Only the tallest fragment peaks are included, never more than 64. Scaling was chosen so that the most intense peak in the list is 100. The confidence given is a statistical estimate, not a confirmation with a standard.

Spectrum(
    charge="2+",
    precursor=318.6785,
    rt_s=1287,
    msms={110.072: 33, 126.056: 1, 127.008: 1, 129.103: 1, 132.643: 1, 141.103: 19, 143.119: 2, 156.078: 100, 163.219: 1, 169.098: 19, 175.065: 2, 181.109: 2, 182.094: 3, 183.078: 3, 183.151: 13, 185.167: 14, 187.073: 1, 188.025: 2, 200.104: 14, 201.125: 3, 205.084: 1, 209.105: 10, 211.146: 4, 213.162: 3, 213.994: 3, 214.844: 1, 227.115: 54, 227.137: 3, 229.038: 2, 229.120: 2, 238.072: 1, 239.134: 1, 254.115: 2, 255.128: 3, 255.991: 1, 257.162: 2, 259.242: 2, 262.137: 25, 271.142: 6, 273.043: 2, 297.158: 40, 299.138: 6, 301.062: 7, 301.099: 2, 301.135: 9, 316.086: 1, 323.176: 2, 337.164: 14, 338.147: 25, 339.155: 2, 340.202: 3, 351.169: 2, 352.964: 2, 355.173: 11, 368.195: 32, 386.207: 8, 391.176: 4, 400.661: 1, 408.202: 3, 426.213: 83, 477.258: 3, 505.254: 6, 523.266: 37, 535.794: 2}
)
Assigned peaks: 156.078: y_1 +H | 227.115: y_2 +A | 355.173: y_3 +Q | 426.213: y_4 +A | 523.266: y_5 +P | 262.137: y_5^2+ | 211.146: b_2 +LP | 209.105: y_2-H2O | 337.164: y_3-H2O | 338.147: y_3-NH3 | 408.202: y_4-H2O | 183.151: a_2 | 141.103: int. PA-CO | 169.098: int. PA | 200.104: int. AQ | 271.142: int. AQA | 297.158: int. PAQ | 368.195: int. PAQA | 110.072: imm. H
Call: LPAQAH
ID confidence: 0.95
Mods: none | Error: +5.2 ppm | Explained intensity: 81% | Backbone bonds with an ion: 5 of 5 | Observed mass: 635.342 Da

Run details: Organism: Homo sapiens. Peptides were fragmented with HCD.